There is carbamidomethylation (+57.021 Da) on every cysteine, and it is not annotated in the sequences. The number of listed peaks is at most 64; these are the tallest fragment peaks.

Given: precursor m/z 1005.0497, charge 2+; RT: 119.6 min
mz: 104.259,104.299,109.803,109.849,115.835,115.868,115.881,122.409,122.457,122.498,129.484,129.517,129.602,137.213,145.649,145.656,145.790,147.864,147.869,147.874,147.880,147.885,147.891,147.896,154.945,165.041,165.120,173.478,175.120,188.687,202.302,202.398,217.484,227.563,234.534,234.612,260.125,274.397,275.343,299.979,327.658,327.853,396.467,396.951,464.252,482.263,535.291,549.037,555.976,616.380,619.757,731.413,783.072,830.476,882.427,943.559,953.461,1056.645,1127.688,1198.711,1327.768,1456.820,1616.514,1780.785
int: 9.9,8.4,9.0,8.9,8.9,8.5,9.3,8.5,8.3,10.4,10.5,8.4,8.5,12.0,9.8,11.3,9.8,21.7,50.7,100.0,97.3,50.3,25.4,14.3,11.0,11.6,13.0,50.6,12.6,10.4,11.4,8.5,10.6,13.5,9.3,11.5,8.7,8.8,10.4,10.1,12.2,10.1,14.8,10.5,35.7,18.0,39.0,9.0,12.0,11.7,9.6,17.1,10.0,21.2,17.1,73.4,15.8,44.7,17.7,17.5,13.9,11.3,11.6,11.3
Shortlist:
1. [Gln->pyro-Glu]-QGVLTAEEAAIIVDGLATVR, probability 99%
Modified residues: cyclisation to pyroglutamate on the N-terminus
Chemical formula: C88H149N23O30
Calculated mass: 2008.0841 Da
Precursor error: +0.4 ppm
Cleavages seen: 11 of 19
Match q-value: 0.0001
Source protein: Argininosuccinate lyase (argH, Q72D36)
Position in protein: 50-69
Neutral mass: 2008.085 Da
Peak labels: y1 = 175.120, y6 = 616.380, y7 = 731.413, y8 = 830.476, y9 = 943.559, y10 = 1056.645, y11 = 1127.688, y12 = 1198.711, y13 = 1327.768, y14 = 1456.820, b5 = 482.263, b9 = 882.427, b10 = 953.461, b5-H2O = 464.252, b6-H2O = 535.291

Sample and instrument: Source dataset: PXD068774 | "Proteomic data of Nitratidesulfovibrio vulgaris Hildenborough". Sample from Nitratidesulfovibrio vulgaris str. Hildenborough. The sample: strain: Hildenborough DSM 644; material: whole cell pellet; treatment: no sulfamethoxazole; dose: 0 µM; medium: hydrogen, acetate, sulfate; time: day 31, late stationary phase; extract: tryptic digest of crude extract. Cleaved with trypsin. Which instrument and fragmentation? Orbitrap Fusion and HCD.